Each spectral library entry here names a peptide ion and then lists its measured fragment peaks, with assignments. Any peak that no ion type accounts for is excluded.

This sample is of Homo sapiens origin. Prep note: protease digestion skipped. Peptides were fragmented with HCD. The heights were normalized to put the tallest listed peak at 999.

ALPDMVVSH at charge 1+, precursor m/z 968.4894
{110.071, 316} H immonium
{156.077, 428} y(1)
{225.098, 221} y(2)-H2O
{243.109, 781} y(2)
{342.177, 609} y(3)
{344.128, 999} int(PDM)
{441.247, 228} y(4)
{443.196, 757} int(PDMV)
{528.253, 284} b(5)
{542.269, 260} int(PDMVV)
{572.281, 107} y(5)
{599.323, 217} a(6)
{627.318, 392} b(6)
{784.371, 468} y(7)
Chance of being right: 99%

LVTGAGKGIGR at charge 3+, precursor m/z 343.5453
{112.087, 23} R-NH3 immonium
{129.066, 53} int(GA)
{131.082, 147} int(TG-CO)
{141.066, 23} int(TG-H2O)
{158.093, 40} y(1)-NH3
{159.077, 414} int(TG)
{173.129, 102} int(VT-CO)
{175.119, 166} y(1)
{183.113, 33} int(VT-H2O)
{185.165, 724} a(2)
{186.124, 258} int(GK)
{201.124, 53} int(VT)
{212.104, 40} int(TGA-H2O)
{213.160, 99} b(2)
{215.115, 84} y(2)-NH3
{230.113, 66} int(TGA)
{232.141, 126} y(2)
{240.135, 48} int(VTG-H2O)
{257.161, 79} y(5)-NH3++
{258.146, 24} int(VTG)
{265.674, 61} y(5)++
{294.185, 174} y(6)++
{314.182, 25} int(GAGK)
{329.703, 188} y(7)++
{345.227, 81} y(3)
{358.214, 401} y(8)++
{385.217, 52} y(4)-NH3
{399.731, 81} y(9)-H2O++
{402.246, 999} y(4)
{408.738, 376} y(9)++
{449.266, 20} y(10)-H2O++
{458.275, 28} y(10)++
{530.341, 188} y(5)
{570.341, 39} y(6)-NH3
{587.362, 616} y(6)
{641.373, 20} y(7)-NH3
{658.401, 237} y(7)
{698.397, 32} y(8)-NH3
{715.422, 378} y(8)
{816.469, 102} y(9)
Chance of being right: 99%

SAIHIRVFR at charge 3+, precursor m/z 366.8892
{110.072, 384} H immonium
{112.087, 68} R-NH3 immonium
{120.081, 199} F immonium
{131.082, 658} a(2)
{158.092, 90} y(1)-NH3
{159.077, 130} b(2)
{175.119, 350} y(1)
{223.156, 187} int(IH-CO)
{251.150, 201} int(IH)
{276.505, 181} y(6)+++
{322.189, 76} y(2)
{345.724, 319} y(5)++
{405.740, 581} y(6)-NH3++
{414.254, 999} y(6)++
{421.256, 103} y(3)
{470.795, 858} y(7)++
{506.316, 236} y(8)++
{560.336, 176} y(4)-NH3
{577.355, 46} y(4)
{673.414, 317} y(5)-NH3
{810.476, 104} y(6)-NH3
Chance of being right: 99%

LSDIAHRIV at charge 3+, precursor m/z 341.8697
{110.071, 963} H immonium
{112.087, 89} R-NH3 immonium
{173.128, 125} a(2)
{183.113, 255} b(2)-H2O
{201.124, 629} b(2)
{213.160, 119} y(2)-H2O
{262.668, 115} y(4)++
{298.187, 200} y(5)++
{316.152, 153} b(3)
{365.203, 92} int(AHR)
{387.275, 298} y(3)
{524.328, 585} y(4)
{595.367, 999} y(5)
{708.444, 278} y(6)
Chance of being right: 99%

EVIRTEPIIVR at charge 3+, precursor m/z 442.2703
{158.093, 115} y(1)-NH3
{175.119, 287} y(1)
{183.149, 230} int(PI-CO)
{201.123, 295} a(2)
{211.107, 74} b(2)-H2O
{211.144, 106} int(PI)
{257.162, 110} y(2)-NH3
{274.187, 159} y(2)
{299.209, 178} y(5)++
{324.192, 74} b(3)-H2O
{387.200, 119} int(RTE)
{387.271, 999} y(3)
{480.291, 283} b(4)-H2O
{481.284, 109} b(4)-NH3
{483.790, 78} y(8)-NH3++
{500.357, 390} y(4)
{548.843, 467} y(9)++
{581.342, 249} b(5)-H2O
{597.412, 805} y(5)
{710.384, 567} b(6)-H2O
{728.388, 157} b(6)
Chance of being right: 99%